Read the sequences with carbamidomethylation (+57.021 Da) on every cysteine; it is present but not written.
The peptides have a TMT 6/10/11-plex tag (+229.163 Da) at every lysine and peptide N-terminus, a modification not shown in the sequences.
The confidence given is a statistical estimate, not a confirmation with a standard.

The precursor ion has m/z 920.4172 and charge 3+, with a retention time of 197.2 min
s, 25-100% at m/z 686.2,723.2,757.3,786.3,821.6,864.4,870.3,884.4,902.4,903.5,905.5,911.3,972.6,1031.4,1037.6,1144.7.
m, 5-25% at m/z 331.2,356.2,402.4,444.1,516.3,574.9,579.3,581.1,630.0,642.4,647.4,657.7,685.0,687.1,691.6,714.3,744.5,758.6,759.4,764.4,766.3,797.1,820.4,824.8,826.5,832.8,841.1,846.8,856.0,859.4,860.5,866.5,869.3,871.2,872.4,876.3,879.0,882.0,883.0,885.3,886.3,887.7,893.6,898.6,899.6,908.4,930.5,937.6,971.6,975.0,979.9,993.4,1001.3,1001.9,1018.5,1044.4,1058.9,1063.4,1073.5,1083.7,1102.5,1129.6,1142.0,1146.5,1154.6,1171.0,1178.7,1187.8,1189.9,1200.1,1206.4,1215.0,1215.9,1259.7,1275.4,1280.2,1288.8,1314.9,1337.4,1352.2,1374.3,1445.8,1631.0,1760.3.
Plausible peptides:
#1 DNLTLWTADNAGEEGGEAPEEPQS, 0.90
Mods: only the fixed ones; Explained intensity: 28%; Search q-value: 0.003; From protein: Stratifin (Sfn, G3V9A3); Position in protein: 225-248; Observed mass: 2758.230 Da
Annotated peaks:
331.2  y3
685.0  y14-H2O²⁺
686.2  y6
687.1  y6 iso1
757.3  y7
786.3  b5
869.3  y8-NH3
937.6  b16²⁺
972.6  b6
1001.9  b17²⁺
1037.6  b18²⁺
1073.5  b7
1129.6  y11
1144.7  b8
1215.0  b21²⁺
1259.7  b9

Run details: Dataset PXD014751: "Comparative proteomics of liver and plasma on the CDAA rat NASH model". Organism(s): Rattus norvegicus. Recorded for this sample: strain: Han Wistar (RjHan:WI); time: 12 weeks on diet; diet: CDAA and CSAA animals mixed in one TMT plex. Protease: trypsin. Instrument: Orbitrap Fusion Lumos; fragmentation: CID. Fragment masses are of low resolution, good to about 0.5 m/z.